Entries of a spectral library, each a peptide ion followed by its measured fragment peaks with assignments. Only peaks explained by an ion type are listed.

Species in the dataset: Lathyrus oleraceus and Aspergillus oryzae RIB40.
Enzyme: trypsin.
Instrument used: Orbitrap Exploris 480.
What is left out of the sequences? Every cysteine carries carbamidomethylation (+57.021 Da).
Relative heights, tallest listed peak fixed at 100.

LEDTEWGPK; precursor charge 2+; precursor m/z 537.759
[129.102,20] "y_1-H2O"
[147.113,33] "y_1"
[159.092,14] "Imm-W"
[215.139,67] "a_2"
[243.135,25] "b_2"
[244.167,17] "y_2"
[301.188,28] "y_3"
[487.267,23] "y_4"
[528.762,25] "prec-H2O^2"
[717.355,17] "y_6"
[832.384,100] "y_7"
[943.426,14] "y_8-H2O"
[961.438,42] "y_8"
Reliability: 99%